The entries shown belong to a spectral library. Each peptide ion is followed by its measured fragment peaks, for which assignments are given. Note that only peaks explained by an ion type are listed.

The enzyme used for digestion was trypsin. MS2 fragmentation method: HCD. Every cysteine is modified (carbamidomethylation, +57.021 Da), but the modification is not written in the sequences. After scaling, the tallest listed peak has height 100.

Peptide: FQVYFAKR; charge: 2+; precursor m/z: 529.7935
120.081=100.0% <imm. F>
136.076=14.8% <imm. Y>
175.119=22.0% <y1>
200.140=8.7% <AK internal>
259.108=12.7% <b2-NH3>
276.134=36.4% <b2>
447.748=5.5% <y7-NH3 2+>
521.322=10.2% <y4>
684.382=43.8% <y5>
766.429=4.7% <y6-NH3>
783.454=53.3% <y6>
894.482=14.0% <y7-NH3>
911.514=5.1% <y7>
Reliability: 0.99

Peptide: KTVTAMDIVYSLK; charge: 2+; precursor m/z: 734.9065
201.123=39.0% <TV internal>
212.139=33.0% <b2-H2O>
347.230=44.3% <y3>
510.294=68.0% <y4>
722.449=39.6% <y6>
726.401=35.0% <prec-NH3 2+>
747.376=33.1% <b7>
860.454=35.8% <b8>
959.527=42.5% <b9>
968.522=36.5% <y8>
1140.598=100.0% <y10>
1239.683=37.0% <y11>
1340.721=53.0% <y12>
Reliability: 0.99

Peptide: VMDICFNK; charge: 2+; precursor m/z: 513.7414
120.080=61.3% <imm. F>
129.102=94.9% <y1-H2O>
130.086=14.8% <y1-NH3>
133.043=22.0% <imm. C(cam)>
147.113=33.4% <y1>
203.121=100.0% <a2>
231.117=14.0% <b2>
261.156=26.5% <y2>
346.144=12.6% <b3>
389.149=22.0% <DIC internal>
408.226=18.3% <y3>
422.149=14.0% <CFN internal>
568.255=27.2% <y4>
681.343=11.4% <y5>
796.359=63.8% <y6>
927.400=28.9% <y7>
Reliability: 0.99